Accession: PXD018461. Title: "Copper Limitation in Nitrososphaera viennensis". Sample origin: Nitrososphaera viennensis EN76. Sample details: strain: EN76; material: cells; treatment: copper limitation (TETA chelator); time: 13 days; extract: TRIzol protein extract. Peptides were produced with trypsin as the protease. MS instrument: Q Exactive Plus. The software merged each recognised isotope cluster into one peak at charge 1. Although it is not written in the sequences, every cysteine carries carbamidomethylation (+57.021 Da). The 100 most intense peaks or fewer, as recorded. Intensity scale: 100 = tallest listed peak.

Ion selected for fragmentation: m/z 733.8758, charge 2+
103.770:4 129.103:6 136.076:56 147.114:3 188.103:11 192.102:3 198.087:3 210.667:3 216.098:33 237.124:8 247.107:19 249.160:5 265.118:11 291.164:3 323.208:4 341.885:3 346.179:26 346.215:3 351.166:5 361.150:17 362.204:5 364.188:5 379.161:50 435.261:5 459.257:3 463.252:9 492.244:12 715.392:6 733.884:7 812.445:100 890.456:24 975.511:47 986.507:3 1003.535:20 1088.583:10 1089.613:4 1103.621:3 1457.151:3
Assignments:
812.445	y7
136.076	Imm-Y
379.161	b3
975.511	y8
216.098	b2
247.107	internal-TY-H2O
361.150	b3-H2O
492.244	b4
188.103	a2
265.118	internal-TY
1088.583	y9
237.124	internal-TY-CO
715.392	y6
351.166	a3
323.208	internal-PPK
198.087	b2-H2O
Rank 1: NTYIYPPKPSMR - 0.90
Calculated mass: 1465.7388 Da | Intensity explained: 72% | Protein's organism: Nitrososphaera viennensis | Stretches of unproven order: N1-T2, P7-R12